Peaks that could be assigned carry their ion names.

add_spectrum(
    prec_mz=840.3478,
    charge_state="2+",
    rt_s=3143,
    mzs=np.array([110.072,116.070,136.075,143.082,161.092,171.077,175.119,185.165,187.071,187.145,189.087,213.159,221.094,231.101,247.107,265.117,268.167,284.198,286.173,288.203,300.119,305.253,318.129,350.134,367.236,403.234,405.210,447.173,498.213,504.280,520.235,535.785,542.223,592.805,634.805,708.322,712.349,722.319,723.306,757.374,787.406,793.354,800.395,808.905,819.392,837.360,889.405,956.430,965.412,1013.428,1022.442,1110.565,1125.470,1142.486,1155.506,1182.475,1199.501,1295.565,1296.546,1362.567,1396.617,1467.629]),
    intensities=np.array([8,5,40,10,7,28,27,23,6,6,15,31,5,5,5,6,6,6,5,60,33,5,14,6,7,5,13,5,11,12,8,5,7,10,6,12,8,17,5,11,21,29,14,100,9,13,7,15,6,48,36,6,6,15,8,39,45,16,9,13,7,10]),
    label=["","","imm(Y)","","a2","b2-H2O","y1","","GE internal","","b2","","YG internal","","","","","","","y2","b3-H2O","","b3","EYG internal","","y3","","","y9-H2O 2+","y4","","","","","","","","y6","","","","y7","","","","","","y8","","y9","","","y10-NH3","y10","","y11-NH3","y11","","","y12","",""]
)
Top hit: STEYGEGYACDTDLR
Probability: 99%
PTMs: none; Theoretical neutral mass: 1678.6781 Da; Bonds covered: 12 of 14; Protein's organism: Homo sapiens; Precursor neutral mass: 1678.681 Da

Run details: organism=Homo sapiens. Recorded for this sample: material: urine; method: Orbitrap Exploris 480, FAIMS 3 compensation voltages, 180 min gradient. Enzyme: trypsin. The fragmentation method was HCD.